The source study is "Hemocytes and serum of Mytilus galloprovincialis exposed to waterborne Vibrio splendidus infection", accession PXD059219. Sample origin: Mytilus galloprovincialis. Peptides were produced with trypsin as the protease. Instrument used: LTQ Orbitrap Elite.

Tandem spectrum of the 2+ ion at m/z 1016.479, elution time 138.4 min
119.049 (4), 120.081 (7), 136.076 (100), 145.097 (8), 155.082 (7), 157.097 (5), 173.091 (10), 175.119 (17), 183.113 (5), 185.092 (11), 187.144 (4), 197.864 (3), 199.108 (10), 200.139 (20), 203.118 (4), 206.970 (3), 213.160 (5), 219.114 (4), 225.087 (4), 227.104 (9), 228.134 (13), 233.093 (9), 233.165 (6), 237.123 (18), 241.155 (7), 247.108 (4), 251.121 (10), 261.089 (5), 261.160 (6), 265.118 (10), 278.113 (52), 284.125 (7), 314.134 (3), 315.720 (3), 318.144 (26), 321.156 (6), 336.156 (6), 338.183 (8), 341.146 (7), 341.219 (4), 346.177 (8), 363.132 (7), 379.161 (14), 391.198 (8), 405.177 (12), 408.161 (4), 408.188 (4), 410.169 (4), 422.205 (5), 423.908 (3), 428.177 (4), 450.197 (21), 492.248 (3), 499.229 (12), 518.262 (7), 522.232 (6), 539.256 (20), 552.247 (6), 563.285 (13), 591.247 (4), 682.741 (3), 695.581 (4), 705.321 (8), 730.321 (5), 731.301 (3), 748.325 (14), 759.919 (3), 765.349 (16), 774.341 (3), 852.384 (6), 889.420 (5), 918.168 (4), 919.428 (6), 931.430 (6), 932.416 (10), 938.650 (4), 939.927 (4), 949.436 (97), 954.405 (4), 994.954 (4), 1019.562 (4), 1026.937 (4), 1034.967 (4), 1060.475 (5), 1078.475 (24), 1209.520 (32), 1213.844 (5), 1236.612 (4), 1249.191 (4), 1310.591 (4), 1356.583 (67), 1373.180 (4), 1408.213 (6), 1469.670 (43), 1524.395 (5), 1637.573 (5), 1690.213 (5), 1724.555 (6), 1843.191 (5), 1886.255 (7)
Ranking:
- ATYNIIFMEPSPEGGSYR (prob. 99%)
Modifications: none; Share of listed intensity explained: 76%; Cleavages seen: 13 of 17; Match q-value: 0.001; Observed mass: 2030.943 Da; Order not fixed by the main ion series: A1-T2, P12-E13, G14-S16
Labelled peaks: 136.08: immonium Y, 949.44: y9, 1356.58: y12, 278.11: internal YN, 1469.67: y13, 1209.52: y11, 318.14: b3-H2O, 1078.48: y10, 450.20: b4, 200.14: internal NI-CO, 539.26: y5, 237.12: internal TY-CO, 175.12: y1, 765.35: y7, 748.33: y7-NH3, 379.16: internal TYN, 563.29: b5, 228.13: internal NI, 185.09: internal PS, 265.12: internal TY, 932.42: y9-NH3, 173.09: b2, 199.11: internal EP-CO, 233.09: internal ME-CO, 227.10: internal EP, 391.20: internal YNI, 145.10: a2, 338.18: y2, 284.13: internal PEG, 120.08: immonium F, 155.08: b2-H2O, 341.15: internal PEGG, 522.23: y5-NH3, 261.16: internal IF, 321.16: y2-NH3, 852.38: y8, 233.17: internal IF-CO, 336.16: b3, 931.43: y9-H2O, 261.09: internal ME, 157.10: internal PS-CO, 422.21: a4, 1060.48: y10-H2O, 247.11: internal TY-H2O, 408.16: internal FME, 341.22: internal NII, 428.18: internal PEGGS, 408.19: y3-NH3, 314.13: internal EPS, 492.25: internal TYNI